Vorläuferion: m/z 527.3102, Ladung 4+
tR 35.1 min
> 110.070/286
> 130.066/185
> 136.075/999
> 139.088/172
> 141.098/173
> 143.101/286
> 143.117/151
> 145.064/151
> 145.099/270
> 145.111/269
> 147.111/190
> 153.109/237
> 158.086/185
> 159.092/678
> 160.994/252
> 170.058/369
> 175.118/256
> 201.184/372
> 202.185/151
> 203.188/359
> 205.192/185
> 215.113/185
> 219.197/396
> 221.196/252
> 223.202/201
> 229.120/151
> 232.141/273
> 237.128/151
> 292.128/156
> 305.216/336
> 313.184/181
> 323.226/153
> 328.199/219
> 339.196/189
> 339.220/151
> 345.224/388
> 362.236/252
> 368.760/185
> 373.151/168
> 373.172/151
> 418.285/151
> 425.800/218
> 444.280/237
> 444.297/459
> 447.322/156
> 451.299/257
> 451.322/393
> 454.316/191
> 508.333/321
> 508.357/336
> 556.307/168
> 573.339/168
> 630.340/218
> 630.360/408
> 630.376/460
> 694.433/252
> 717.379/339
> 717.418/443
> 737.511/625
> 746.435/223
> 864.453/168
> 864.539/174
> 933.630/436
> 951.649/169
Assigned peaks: {"imm Y": 136.075, "b1": 737.511, "y4": 444.297, "b3-H2O": 933.630, "y6": 630.360, "y3": 345.224, "y7": 717.379, "y2": 232.141, "y1": 175.118, "y3-NH3": 328.199, "b2++": 425.800, "y2-NH3": 215.113, "b3": 951.649, "y5-NH3": 556.307, "y5": 573.339, "y8": 864.453, "internal-FSG": 292.128, "internal-SGEV": 373.172}
Putative peptide: [iTRAQ8plex]-K[iTRAQ8plex]LTYQFSGEVLGR, probability 99%
Formula: C82[13C]14H156N24[15N]2O26 | Calculated mass: 2105.2094 Da | Intensity explained: 33% | Cleavages seen: 11 of 12 | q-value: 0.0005 | Taxon: Felis catus

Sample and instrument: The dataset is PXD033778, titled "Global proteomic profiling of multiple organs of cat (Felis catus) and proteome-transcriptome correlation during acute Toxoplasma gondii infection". Sample organism: Felis catus. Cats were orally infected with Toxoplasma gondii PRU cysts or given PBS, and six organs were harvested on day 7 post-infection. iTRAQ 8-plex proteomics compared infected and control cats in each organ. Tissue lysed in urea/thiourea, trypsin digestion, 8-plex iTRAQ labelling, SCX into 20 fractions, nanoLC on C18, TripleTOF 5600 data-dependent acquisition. Sample details: time: 7 days post-infection. Digestion was done with trypsin. Acquisition instrument: TripleTOF 5600.